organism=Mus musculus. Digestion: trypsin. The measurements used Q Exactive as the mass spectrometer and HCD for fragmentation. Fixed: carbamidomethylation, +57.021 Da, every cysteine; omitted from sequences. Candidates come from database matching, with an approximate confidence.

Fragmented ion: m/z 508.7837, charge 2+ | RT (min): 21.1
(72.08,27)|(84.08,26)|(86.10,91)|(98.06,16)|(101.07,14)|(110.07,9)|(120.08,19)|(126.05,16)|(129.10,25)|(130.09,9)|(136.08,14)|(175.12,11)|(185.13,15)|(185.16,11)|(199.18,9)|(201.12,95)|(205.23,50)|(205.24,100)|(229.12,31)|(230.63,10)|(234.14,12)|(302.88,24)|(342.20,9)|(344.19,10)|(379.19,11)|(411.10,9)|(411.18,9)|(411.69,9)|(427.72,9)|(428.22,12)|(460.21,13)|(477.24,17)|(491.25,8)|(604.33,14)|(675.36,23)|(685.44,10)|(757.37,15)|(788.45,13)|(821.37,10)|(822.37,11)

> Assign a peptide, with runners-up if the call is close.
DLLALEQSK
Assignment confidence: very high, 99%

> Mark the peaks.
  84.08 imm. K-NH3
  86.10 imm. L/I
  101.07 imm. Q
  129.10 y1-H2O
  130.09 y1-NH3
  201.12 a2
  229.12 b2
  234.14 y2
  342.20 b3
  344.19 y3-H2O
  491.25 y4
  604.33 y5
  675.36 y6
  788.45 y7

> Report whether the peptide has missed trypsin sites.
Zero.

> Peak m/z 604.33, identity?
The ion at m/z 604.33 is y5, corresponding to the last 5 residues (LEQSK), charge 1+.